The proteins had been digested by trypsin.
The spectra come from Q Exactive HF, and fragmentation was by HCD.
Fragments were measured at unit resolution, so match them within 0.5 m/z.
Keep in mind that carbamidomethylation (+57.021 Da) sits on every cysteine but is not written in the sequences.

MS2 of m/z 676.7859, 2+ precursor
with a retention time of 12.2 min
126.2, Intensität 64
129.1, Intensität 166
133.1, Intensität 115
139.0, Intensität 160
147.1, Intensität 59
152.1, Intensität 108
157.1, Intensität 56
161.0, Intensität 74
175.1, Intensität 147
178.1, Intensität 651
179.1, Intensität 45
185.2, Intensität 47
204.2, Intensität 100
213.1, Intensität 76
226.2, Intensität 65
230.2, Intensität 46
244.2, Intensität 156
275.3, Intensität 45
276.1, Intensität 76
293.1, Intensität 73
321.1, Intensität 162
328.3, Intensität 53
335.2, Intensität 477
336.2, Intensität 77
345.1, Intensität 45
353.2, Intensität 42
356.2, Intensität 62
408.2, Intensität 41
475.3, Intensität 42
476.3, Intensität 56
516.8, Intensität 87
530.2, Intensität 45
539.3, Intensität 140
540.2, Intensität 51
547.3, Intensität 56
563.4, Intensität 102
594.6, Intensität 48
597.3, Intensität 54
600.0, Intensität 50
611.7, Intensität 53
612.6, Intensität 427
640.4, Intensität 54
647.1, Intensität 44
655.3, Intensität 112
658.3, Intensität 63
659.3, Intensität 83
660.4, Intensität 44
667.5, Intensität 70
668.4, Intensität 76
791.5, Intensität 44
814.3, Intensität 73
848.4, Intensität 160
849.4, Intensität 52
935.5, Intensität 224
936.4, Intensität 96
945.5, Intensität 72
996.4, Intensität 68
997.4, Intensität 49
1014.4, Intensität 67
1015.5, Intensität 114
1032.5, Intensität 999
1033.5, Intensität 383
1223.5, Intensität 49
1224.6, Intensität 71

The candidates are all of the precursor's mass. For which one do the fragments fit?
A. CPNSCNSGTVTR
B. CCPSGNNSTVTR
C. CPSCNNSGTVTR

Option B.

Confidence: 0.99
Matched peaks:
a1	133.1
y1-H2O	157.1
y1	175.1
y2	276.1
a2	293.1
b2	321.1
y4	476.3
y10²⁺	516.8
y5	563.4
b6-H2O	658.3
y6-H2O	659.3
y7	791.5
y8	848.4
y8 M+1	849.4
y9	935.5
y9 M+1	936.4
y10-H2O	1014.4
y10-NH3	1015.5
y10	1032.5
y10 M+1	1033.5